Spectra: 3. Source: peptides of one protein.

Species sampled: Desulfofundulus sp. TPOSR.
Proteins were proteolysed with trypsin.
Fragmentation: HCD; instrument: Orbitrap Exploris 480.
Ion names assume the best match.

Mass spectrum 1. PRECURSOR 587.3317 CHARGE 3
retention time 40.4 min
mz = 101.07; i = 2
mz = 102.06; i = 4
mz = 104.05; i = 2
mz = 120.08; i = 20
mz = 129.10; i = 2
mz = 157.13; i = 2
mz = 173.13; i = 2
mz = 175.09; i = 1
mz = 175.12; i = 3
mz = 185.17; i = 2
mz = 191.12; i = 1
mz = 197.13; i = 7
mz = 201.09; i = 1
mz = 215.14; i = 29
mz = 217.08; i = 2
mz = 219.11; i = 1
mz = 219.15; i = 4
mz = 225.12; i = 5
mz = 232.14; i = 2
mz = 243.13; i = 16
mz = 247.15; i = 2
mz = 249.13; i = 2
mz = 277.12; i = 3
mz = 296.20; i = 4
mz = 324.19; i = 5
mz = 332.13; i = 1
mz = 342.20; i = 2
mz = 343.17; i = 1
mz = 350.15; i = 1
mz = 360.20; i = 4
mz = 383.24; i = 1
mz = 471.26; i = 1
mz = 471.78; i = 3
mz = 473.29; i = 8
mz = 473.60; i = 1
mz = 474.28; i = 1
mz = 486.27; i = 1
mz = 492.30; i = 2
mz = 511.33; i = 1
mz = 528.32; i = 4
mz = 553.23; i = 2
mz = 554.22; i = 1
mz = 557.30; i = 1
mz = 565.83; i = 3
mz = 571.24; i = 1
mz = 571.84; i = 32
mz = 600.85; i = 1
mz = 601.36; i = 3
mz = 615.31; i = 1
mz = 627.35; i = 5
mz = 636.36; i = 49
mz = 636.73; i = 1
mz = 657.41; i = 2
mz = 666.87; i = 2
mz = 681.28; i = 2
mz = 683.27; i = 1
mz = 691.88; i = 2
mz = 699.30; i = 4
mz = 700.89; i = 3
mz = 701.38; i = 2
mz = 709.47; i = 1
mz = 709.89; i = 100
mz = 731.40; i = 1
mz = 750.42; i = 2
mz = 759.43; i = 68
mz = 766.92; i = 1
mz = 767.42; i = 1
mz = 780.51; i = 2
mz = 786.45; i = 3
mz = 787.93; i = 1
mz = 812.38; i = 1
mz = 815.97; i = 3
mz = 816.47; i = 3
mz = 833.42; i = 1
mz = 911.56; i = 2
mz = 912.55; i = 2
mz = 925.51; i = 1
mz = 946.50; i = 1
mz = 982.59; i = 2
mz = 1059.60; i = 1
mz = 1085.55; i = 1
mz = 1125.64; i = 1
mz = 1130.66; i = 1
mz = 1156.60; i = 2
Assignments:
y1	175.12
y2	232.14
y3	360.20
y4	473.29
y6	657.41
y7	786.45
y8^2	471.78
y9^2	528.32
y10^2	571.84
y11^2	636.36
y12^2	709.89
y12^3	473.60
y13^2	759.43
y14^2	815.97
b2	243.13
b3	342.20
b12^2	700.89
y3-NH3	343.17
y8-NH3	925.51
y10-NH3	1125.64
y11-H2O^2	627.35
y12-NH3^2	701.38
y13-H2O^2	750.42
b2-H2O	225.12
b3-H2O	324.19
b4-H2O	471.26
b9-H2O	1085.55
b10-H2O	1156.60
b12-H2O^2	691.88
a1	102.06
a2	215.14
int EA	201.09
int ES	217.08
int VF-CO	219.15
int VF	247.15
int FE-CO	249.13
int FE	277.12
int ESLR	486.27
Imm-Q	101.07
Imm-F	120.08
y14^2 13C	816.47
Best candidate: ELVFESLREAIIQGR
Posterior probability: 99%
Alternative assignments: -
Probably mixed in: QPSEEQLAEMAFAMAVVKHVK, charge 4, m/z 586.55; its peaks: y3 383.24, b5 571.24, b6 699.30, y6 709.47, y7 780.51, b7 812.38, y8 911.56, y9 982.59

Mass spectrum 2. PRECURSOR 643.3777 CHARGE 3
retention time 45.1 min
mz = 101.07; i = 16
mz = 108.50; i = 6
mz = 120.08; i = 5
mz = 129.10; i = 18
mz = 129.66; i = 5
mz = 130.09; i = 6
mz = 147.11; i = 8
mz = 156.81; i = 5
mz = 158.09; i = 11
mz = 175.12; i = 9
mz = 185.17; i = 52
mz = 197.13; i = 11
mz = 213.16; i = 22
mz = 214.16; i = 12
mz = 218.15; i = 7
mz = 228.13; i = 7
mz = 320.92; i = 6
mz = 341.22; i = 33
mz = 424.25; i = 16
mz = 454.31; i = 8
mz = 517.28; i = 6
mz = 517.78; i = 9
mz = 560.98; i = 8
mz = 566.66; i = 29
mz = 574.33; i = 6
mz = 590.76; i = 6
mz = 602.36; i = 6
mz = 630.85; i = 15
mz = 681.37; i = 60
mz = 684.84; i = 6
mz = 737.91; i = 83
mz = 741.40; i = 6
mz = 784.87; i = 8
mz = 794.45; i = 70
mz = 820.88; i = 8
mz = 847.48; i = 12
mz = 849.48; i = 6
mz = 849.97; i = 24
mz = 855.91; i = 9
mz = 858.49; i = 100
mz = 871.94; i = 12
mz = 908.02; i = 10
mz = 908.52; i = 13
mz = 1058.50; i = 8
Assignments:
y1	175.12
y6	847.48
y6^2	424.25
y8^2	517.28
y10^2	630.85
y11^2	681.37
y12^2	737.91
y13^2	794.45
y14^2	858.49
y15^2	908.02
b2	213.16
b3	341.22
b4	454.31
y1-NH3	158.09
y14-H2O^2	849.48
y14-NH3^2	849.97
a2	185.17
int VQ	228.13
Imm-Q	101.07
Imm-F	120.08
y15^2 13C	908.52
Best candidate: LVQIITNLADQIQRFR
Posterior probability: 99%
Alternative assignments: -

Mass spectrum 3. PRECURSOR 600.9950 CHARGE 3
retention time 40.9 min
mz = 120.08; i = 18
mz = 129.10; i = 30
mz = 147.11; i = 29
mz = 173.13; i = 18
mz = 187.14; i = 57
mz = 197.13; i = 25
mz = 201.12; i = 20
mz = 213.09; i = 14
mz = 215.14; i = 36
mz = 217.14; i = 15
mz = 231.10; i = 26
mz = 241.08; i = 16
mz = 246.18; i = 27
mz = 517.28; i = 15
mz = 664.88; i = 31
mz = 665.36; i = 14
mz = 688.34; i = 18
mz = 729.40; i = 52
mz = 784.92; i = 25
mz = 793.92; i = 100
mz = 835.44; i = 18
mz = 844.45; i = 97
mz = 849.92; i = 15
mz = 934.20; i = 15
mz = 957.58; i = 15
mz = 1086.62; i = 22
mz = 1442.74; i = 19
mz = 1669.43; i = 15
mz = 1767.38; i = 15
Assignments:
y1	147.11
y2	246.18
y8	957.58
y9	1086.62
y11^2	664.88
y12^2	729.40
y13^2	793.92
y14^2	844.45
b2	215.14
b12	1442.74
y1-H2O	129.10
y13-H2O^2	784.92
y14-H2O^2	835.44
b2-H2O	197.13
a2	187.14
int TE-H2O	213.09
int TE	231.10
Best candidate: ITEEELEELERALVK
Posterior probability: 99%
Alternative assignments: -

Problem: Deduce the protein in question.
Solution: DNA-binding transcriptional regulator, GntR family (SAMN02745219_00758, A0A1M6CUF7, Desulfofundulus thermosubterraneus).

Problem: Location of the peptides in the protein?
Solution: ELVFESLREAIIQGR (19-33), ITEEELEELERALVK (109-123), LVQIITNLADQIQRFR (155-170).

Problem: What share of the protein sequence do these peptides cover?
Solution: The protein has 226 residues and they cover 46 of them (20%).